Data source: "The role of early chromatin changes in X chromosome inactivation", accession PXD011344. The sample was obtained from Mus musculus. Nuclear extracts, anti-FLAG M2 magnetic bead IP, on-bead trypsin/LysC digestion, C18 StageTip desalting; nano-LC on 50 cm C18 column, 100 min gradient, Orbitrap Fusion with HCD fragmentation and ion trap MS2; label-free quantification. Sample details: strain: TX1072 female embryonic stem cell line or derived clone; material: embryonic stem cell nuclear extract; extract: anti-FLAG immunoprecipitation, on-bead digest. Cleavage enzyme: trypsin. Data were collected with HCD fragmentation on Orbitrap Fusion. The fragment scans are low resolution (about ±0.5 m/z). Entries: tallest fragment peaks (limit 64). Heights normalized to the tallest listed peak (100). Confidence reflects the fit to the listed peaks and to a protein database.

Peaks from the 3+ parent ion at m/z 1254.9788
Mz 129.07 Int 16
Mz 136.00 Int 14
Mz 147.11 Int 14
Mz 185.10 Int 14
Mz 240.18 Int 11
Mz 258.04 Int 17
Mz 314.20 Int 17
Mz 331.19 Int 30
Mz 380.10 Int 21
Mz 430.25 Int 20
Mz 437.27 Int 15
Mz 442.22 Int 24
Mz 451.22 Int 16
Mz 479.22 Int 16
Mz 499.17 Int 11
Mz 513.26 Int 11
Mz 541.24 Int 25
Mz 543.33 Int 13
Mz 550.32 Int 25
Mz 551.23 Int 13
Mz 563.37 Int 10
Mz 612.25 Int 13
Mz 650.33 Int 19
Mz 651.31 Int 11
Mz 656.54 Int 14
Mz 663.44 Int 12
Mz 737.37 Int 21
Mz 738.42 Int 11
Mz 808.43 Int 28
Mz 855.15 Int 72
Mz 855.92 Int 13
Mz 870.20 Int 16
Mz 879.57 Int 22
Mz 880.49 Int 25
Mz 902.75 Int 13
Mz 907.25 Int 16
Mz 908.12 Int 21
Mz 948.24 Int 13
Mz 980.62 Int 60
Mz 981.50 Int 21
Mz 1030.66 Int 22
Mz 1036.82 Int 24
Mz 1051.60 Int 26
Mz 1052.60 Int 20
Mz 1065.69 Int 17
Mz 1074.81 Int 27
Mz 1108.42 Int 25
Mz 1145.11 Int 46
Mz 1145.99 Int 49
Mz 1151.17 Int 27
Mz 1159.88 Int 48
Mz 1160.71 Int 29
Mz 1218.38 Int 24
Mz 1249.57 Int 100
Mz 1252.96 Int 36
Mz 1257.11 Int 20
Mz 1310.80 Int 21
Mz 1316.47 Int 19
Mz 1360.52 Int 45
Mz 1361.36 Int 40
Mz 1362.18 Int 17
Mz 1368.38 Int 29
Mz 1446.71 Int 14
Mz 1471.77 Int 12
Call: IAEQVASFQEEKSKLDAEVSKWDDSGNDIIVLAK
Reliability: very strong
Modified residues: none
Calculated mass: 3761.9000 Da
Mass error: +3.9 ppm
Backbone bonds with an ion: 14 of 33
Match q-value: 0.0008
From protein: Catenin alpha-1 (Ctnna1, P26231)
Protein positions: 684-717
Measured neutral mass: 3761.915 Da
Residues the ladder does not order: I1-A2, E3-Q4, S7-K12, S13-D16, A17-E18, V19-K21, D23-D28, L32-A33
Fragment annotation: 129.07 y1-H2O, 147.11 y1, 185.10 b2, 314.20 b3 or y3-NH3, 331.19 y3, 430.25 y4, 442.22 b4, 513.26 a5, 541.24 b5, 543.33 y5, 612.25 b6, 656.54 y6, 880.49 y16(2+), 980.62 y18(2+), 1145.11 b31(3+), 1159.88 b21(2+), 1252.96 b22(2+), 1257.11 y23-H2O(2+), 1360.52 b12, 1361.36 b12 isotope